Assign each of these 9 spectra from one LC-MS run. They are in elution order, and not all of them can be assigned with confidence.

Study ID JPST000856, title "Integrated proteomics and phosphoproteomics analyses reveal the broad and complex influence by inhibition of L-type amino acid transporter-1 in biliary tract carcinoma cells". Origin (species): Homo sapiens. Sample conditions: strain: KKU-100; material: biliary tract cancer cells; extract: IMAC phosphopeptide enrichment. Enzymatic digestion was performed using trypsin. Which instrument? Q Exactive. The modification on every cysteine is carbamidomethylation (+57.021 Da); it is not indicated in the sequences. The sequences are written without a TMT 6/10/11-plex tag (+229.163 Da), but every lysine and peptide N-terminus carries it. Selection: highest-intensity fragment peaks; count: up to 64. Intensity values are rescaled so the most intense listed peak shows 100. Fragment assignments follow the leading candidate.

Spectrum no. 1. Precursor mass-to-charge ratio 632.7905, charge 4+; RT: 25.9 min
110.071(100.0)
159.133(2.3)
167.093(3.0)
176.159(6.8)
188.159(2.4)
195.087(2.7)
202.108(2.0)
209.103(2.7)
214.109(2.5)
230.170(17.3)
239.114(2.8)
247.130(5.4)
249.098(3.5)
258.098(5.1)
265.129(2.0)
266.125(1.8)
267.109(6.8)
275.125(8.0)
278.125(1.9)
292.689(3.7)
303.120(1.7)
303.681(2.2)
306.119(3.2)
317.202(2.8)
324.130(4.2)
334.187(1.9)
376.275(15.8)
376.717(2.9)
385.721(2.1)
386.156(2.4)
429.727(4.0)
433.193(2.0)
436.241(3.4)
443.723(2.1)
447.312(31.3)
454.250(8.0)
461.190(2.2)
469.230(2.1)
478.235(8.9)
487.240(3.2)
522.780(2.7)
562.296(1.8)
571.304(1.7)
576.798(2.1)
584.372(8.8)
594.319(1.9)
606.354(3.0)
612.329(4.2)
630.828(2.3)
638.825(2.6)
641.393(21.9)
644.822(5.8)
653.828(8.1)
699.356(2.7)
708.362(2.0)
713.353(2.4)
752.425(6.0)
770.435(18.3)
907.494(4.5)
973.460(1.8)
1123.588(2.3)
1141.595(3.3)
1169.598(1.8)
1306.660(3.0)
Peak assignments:
  376.275 y(1) +K
  447.312 y(2) +A
  584.372 y(3) +H
  292.689 y(3)^2
  641.393 y(4) +G
  770.435 y(5) +E
  385.721 y(5)^2
  907.494 y(6) +H
  454.250 y(6)^2
  522.780 y(7)^2 +H
  317.202 b(1) +S
  752.425 y(5)-18
  376.717 y(5)-18^2
  443.723 b(6)-98^2
  167.093 int(GH-28)
  195.087 int(GH)
  209.103 int(HA)
  239.114 int(HE-28)
  247.130 int(HH-28)
  249.098 int(HE-18)
  266.125 int(GHA)
  267.109 int(HE)
  275.125 int(HH)
  306.119 int(HEG-18)
  324.130 int(HEG)
  334.187 int(PVH)
  461.190 int(HHEG)
  110.071 imm H
  230.170 tag ion
Leading candidate: SS[+79.9663]SRPCS[+79.9663]PVHHHEGHAK, weak or SSS[+79.9663]RPCS[+79.9663]PVHHHEGHAK, weak

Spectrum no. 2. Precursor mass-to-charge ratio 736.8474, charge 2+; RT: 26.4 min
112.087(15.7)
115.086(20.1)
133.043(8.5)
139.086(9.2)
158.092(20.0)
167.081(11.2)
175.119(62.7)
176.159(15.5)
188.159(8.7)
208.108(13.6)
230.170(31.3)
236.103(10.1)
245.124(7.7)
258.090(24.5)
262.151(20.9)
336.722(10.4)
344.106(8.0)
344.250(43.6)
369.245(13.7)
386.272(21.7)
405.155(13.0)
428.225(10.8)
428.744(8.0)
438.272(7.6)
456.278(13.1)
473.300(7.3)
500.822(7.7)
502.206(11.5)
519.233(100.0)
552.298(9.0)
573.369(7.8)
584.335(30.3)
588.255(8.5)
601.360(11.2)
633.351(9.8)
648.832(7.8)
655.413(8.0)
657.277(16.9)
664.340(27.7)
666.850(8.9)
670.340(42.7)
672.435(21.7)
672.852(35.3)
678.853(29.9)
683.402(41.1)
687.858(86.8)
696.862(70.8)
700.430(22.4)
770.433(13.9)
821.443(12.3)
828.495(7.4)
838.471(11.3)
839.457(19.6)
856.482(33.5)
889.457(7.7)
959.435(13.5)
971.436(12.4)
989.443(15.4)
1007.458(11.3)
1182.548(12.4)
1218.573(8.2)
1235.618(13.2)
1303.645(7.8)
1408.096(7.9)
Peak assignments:
  175.119 y(1) +R
  262.151 y(2) +S
  519.233 y(4) +PC
  386.272 b(1) +R
  473.300 b(2) +S
  601.360 b(3) +Q
  700.430 b(4) +V
  158.092 y(1)-17
  245.124 y(2)-17
  405.155 y(3)-17
  502.206 y(4)-17
  588.255 y(5)-98
  989.443 y(9)-98
  456.278 b(2)-17
  584.335 b(3)-17
  683.402 b(4)-17
  770.433 b(5)-17
  856.482 b(6)-98
  428.744 b(6)-98^2
  573.369 a(3)
  672.435 a(4)
  687.858 precursor-98^2
  258.090 int(PC)
  112.087 imm R-17
  133.043 imm C(cam)
  230.170 tag ion
Leading candidate: RSQVSS[+79.9663]PCSR, very strong
Modified residues: phosphorylation on S6
Calculated mass: 1471.6806 Da

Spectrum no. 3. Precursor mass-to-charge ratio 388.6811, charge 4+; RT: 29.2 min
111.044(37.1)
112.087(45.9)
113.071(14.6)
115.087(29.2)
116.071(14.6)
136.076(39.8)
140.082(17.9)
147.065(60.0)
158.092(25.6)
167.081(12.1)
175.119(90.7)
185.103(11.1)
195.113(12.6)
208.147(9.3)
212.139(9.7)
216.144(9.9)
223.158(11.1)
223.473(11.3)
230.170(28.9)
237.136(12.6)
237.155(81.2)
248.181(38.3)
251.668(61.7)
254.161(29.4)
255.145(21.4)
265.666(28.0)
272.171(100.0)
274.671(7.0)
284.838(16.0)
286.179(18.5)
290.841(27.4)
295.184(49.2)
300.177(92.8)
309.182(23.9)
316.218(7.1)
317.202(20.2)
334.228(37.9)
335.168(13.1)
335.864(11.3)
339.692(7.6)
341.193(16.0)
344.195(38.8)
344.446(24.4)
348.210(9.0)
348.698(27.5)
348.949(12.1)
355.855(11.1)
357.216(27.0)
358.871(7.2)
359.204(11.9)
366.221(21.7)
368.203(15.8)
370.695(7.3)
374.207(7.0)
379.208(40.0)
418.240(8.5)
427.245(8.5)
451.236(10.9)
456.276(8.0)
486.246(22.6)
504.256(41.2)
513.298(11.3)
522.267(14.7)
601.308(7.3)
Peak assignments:
  175.119 y(1) +R
  272.171 y(2) +P
  317.202 b(1) +S
  237.155 b(2)^2 +R
  265.666 b(3)^2 +G
  158.092 y(1)-17
  254.161 y(2)-18
  255.145 y(2)-17
  341.193 y(3)-98
  504.256 y(4)-98
  379.208 y(6)-98^2
  456.276 b(2)-17
  513.298 b(3)-17
  300.177 b(4)-98^2
  112.087 imm R-17
  136.076 imm Y
  230.170 tag ion
Leading candidate: SRGS[+79.9663]PRYS[+79.9663]PR, very strong
Modified residues: phosphorylation on S4 and phosphorylation on S8
Calculated mass: 1550.6959 Da

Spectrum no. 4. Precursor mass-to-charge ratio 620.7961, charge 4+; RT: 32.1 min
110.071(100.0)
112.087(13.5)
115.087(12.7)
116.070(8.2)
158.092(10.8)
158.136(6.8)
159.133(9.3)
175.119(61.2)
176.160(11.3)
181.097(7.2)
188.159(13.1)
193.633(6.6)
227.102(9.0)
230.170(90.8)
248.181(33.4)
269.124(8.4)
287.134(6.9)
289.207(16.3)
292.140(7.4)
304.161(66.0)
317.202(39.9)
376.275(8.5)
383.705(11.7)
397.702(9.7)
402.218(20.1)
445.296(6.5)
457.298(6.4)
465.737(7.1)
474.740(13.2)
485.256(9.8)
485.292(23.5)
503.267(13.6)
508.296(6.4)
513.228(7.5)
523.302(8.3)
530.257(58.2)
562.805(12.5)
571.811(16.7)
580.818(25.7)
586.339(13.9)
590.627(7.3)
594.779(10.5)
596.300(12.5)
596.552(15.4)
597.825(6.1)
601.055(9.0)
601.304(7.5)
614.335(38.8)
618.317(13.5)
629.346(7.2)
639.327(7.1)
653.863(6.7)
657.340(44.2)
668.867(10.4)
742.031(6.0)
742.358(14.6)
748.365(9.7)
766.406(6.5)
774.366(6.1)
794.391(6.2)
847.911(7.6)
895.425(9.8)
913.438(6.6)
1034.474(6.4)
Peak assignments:
  175.119 y(1) +R
  304.161 y(2) +E
  530.257 y(4) +PE
  317.202 b(1) +S
  485.292 b(3) +PA
  614.335 b(4) +E
  774.366 b(5) +C
  465.737 b(6)^2 +R
  594.779 b(8)^2 +EE
  158.092 y(1)-17
  287.134 y(2)-17
  513.228 y(4)-17
  597.825 y(8)-98^2
  913.438 b(6)-17
  289.207 a(1)
  457.298 a(3)
  586.339 a(4)
  596.300 precursor-98^4
  227.102 int(PE)
  445.296 int(SK)
  110.071 imm H
  112.087 imm R-17
  230.170 tag ion
  596.552 precursor-98^4 isotope
Leading candidate: SPAECREEHSKT[+79.9663]PEER, moderate or SPAECREEHS[+79.9663]KTPEER, very weak

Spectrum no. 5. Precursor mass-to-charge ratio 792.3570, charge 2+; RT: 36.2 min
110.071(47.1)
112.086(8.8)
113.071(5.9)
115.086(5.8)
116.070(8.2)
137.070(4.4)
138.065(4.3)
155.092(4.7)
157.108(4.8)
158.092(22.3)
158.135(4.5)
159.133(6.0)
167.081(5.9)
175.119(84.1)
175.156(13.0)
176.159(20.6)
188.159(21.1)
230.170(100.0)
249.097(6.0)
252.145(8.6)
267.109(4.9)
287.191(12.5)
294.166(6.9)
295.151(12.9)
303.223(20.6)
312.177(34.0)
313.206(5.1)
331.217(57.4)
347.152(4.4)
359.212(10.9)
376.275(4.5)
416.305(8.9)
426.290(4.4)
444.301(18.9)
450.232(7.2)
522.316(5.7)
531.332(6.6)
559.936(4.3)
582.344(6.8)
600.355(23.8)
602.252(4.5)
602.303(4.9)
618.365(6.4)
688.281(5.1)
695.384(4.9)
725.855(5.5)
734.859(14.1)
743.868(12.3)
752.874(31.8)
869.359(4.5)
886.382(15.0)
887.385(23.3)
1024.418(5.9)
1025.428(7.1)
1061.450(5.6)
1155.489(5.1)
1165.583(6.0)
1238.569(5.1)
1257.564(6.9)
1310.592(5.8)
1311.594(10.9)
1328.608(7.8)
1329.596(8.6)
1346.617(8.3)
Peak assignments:
  175.119 y(1) +R
  312.177 y(2) +H
  688.281 y(5) +SCE
  886.382 y(7) +PT
  331.217 b(1) +T
  444.301 b(2) +I
  531.332 b(3) +S
  157.108 y(1)-18
  158.092 y(1)-17
  294.166 y(2)-18
  295.151 y(2)-17
  869.359 y(7)-17
  426.290 b(2)-18
  600.355 b(4)-98
  303.223 a(1)
  416.305 a(2)
  249.097 int(EH-18)
  267.109 int(EH)
  110.071 imm H
  112.086 imm R-17
  230.170 tag ion
Leading candidate: TISS[+79.9663]PTSCEHR, very strong
Modified residues: phosphorylation on S4
Calculated mass: 1582.7014 Da
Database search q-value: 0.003

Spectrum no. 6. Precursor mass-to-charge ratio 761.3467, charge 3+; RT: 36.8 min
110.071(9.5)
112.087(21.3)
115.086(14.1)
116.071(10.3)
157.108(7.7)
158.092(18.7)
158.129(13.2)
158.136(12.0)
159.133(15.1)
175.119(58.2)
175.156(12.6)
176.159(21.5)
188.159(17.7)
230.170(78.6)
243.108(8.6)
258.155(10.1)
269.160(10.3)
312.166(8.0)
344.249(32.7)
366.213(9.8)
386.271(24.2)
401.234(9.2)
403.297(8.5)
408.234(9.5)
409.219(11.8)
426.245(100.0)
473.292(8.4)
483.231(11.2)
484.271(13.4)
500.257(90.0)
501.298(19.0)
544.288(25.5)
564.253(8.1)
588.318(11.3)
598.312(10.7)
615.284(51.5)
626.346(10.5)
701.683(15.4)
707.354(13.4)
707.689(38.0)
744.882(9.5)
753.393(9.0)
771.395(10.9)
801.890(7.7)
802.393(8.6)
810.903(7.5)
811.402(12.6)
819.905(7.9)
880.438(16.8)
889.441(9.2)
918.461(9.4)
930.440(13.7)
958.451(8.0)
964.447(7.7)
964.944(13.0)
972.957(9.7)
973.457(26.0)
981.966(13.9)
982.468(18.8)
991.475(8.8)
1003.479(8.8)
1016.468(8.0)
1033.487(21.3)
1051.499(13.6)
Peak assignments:
  175.119 y(1) +R
  564.253 y(4) +NQM[+15.9949]
  386.271 b(1) +R
  501.298 b(2) +D
  157.108 y(1)-18
  158.092 y(1)-17
  258.155 y(2)-64
  500.257 y(4)-64
  615.284 y(5)-64
  484.271 b(2)-17
  598.312 b(3)-17
  771.395 b(5)-98
  918.461 b(6)-98
  1033.487 b(7)-98
  753.393 b(9)-98^2
  810.903 b(10)-98^2
  112.087 imm R-17
  230.170 tag ion
  811.402 b(10)-98^2 isotope
Leading candidate: RDNSS[+79.9663]FDKDDNQM[+15.9949]R, weak or RDNS[+79.9663]SFDKDDNQM[+15.9949]R, weak

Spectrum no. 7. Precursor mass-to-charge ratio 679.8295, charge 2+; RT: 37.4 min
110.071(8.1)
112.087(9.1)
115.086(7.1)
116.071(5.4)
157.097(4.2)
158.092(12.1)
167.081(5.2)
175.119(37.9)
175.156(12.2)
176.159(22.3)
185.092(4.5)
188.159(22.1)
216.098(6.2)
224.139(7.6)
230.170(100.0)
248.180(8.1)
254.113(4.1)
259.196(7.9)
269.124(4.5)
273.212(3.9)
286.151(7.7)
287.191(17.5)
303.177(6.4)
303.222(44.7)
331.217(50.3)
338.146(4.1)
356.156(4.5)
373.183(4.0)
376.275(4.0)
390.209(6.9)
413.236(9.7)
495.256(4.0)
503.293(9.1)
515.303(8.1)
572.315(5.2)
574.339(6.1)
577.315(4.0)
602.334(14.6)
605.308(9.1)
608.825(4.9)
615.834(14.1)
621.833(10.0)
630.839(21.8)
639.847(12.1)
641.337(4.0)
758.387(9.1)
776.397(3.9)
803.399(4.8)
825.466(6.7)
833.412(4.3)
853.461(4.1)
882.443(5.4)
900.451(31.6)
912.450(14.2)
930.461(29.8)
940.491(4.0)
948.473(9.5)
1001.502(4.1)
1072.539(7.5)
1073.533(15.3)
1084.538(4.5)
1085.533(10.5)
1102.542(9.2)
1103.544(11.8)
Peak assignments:
  175.119 y(1) +R
  303.177 y(2) +Q
  390.209 y(3) +S
  503.293 y(4) +L
  331.217 b(1) +T
  515.303 b(3) +PS
  602.334 b(4) +S
  158.092 y(1)-17
  286.151 y(2)-17
  373.183 y(3)-17
  572.315 y(5)-98
  833.412 y(8)-98
  930.461 y(9)-98
  758.387 b(6)-98
  303.222 a(1)
  574.339 a(4)
  630.839 precursor-98^2
  112.087 imm R-17
  230.170 tag ion
Leading candidate: TPSSSS[+79.9663]LSQR, strong or TPSSS[+79.9663]SLSQR, very weak
Modified residues: phosphorylation on S6
Calculated mass: 1357.6442 Da
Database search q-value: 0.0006

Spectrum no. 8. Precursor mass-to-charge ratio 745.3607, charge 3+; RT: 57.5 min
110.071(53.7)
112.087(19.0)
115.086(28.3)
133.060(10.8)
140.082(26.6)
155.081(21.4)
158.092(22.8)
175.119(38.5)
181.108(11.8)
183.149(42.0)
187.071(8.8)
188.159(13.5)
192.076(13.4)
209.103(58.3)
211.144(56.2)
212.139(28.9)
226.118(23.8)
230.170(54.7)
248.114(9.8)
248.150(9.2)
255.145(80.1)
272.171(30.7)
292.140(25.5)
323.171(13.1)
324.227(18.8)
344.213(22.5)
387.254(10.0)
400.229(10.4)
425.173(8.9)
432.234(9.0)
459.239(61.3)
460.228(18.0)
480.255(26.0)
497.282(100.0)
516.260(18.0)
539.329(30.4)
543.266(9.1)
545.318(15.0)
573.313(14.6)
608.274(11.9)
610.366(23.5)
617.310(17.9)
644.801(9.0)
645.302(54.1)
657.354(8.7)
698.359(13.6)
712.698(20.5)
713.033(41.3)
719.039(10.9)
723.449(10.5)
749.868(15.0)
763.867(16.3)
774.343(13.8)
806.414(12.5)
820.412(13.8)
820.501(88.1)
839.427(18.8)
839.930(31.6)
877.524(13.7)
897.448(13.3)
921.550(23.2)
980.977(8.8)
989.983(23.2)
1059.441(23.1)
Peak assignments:
  175.119 y(1) +R
  272.171 y(2) +P
  400.229 y(4) +GA
  497.282 y(5) +P
  610.366 y(6) +L
  723.449 y(7) +L
  820.501 y(8) +P
  921.550 y(9) +T
  539.329 y(10)^2 +R
  344.213 b(1) +N
  459.239 b(2) +D
  516.260 b(3) +G
  645.302 b(4) +E
  774.343 b(5) +E
  158.092 y(1)-17
  255.145 y(2)-17
  480.255 y(5)-17
  839.427 y(16)-98^2
  1059.441 b(8)-98
  608.274 b(9)-98^2
  763.867 b(12)-98^2
  820.412 b(13)-98^2
  897.448 b(15)-98^2
  617.310 a(4)
  712.698 precursor-98^3
  155.081 int(PG)
  183.149 int(PL-28)
  187.071 int(GE)
  211.144 int(PL)
  226.118 int(PGA)
  323.171 int(PGAP)
  324.227 int(PLL)
  112.087 imm R-17
  230.170 tag ion
  713.033 precursor-98^3 isotope
  839.930 y(16)-98^2 isotope
Leading candidate: NDGEES[+79.9663]TDRTPLLPGAPR, moderate or NDGEEST[+79.9663]DRTPLLPGAPR, very weak

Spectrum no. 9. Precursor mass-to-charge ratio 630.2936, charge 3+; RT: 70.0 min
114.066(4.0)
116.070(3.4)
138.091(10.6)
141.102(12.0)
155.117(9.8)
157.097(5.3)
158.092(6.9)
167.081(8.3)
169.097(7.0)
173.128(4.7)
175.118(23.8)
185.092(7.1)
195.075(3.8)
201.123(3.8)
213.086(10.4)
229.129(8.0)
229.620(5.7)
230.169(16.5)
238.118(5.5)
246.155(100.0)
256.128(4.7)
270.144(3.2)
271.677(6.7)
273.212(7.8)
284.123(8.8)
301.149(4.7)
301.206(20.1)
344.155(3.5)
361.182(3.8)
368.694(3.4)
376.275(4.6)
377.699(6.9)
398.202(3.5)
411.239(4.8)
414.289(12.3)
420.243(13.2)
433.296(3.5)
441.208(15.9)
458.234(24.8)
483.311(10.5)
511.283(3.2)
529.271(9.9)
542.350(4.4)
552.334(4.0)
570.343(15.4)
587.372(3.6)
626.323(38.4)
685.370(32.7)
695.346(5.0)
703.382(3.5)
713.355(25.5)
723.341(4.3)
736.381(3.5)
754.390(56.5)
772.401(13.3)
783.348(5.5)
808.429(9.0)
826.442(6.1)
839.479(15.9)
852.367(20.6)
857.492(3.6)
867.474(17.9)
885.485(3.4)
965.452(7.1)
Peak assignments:
  175.118 y(1) +R
  246.155 y(2) +A
  361.182 y(3) +D
  458.234 y(4) +P
  229.620 y(4)^2
  529.271 y(5) +A
  626.323 y(6) +P
  713.355 y(7) +S
  826.442 y(8) +L
  301.206 b(1) +A
  414.289 b(2) +L
  783.348 b(5) +S[+79.9663]SD
  158.092 y(1)-17
  229.129 y(2)-17
  344.155 y(3)-17
  441.208 y(4)-17
  695.346 y(7)-18
  808.429 y(8)-18
  483.311 b(3)-98
  570.343 b(4)-98
  685.370 b(5)-98
  852.367 b(6)-98
  965.452 b(7)-98
  273.212 a(1)
  141.102 int(PA-28)
  157.097 int(SP-28)
  167.081 int(SP-18)
  169.097 int(PA)
  173.128 int(LS-28)
  185.092 int(SP)
  201.123 int(LS)
  213.086 int(PD)
  238.118 int(SPA-18)
  256.128 int(SPA)
  284.123 int(APD)
  230.169 tag ion
Leading candidate: ALS[+79.9663]SDS[+79.9663]ILSPAPDAR, weak or ALS[+79.9663]SDSILS[+79.9663]PAPDAR, very weak or ALSS[+79.9663]DS[+79.9663]ILSPAPDAR, very weak or ALSS[+79.9663]DSILS[+79.9663]PAPDAR, very weak